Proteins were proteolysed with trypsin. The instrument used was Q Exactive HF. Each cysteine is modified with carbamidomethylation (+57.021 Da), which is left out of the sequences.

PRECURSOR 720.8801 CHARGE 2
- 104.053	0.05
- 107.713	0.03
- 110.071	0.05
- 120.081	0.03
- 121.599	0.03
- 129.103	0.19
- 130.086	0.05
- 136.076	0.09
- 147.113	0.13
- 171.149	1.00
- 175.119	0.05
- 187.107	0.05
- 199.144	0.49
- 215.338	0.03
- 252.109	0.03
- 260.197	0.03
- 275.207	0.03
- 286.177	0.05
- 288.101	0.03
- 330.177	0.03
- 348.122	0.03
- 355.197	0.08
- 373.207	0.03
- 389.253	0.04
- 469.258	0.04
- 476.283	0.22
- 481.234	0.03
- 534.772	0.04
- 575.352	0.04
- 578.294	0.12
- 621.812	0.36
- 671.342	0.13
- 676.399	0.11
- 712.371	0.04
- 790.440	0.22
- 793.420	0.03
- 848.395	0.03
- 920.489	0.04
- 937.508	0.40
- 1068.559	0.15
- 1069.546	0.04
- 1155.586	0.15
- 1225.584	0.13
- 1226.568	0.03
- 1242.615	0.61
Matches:
1. VVSAM(+15.99)FNTVSNKK	45%
2. VVASM(+15.99)FNTVSNKK	30%
3. anything else	25%
These differ by one swap of neighbours.
Neutral mass: 1439.746 Da
Assignments (top candidate): 104.053 -> immonium M, 120.081 -> immonium F, 129.103 -> y1-H2O, 130.086 -> y1-NH3, 147.113 -> y1, 171.149 -> a2, 187.107 -> int VS, 199.144 -> b2, 275.207 -> y2, 286.177 -> b3, 330.177 -> int SNK, 389.253 -> y3, 469.258 -> y8^2, 476.283 -> y4, 575.352 -> y5, 578.294 -> y10^2, 621.812 -> y11^2, 671.342 -> y12^2, 676.399 -> y6, 712.371 -> parent-NH3^2, 790.440 -> y7, 848.395 -> b8-H2O, 920.489 -> y8-NH3, 937.508 -> y8, 1155.586 -> y10, 1225.584 -> y11-NH3, 1242.615 -> y11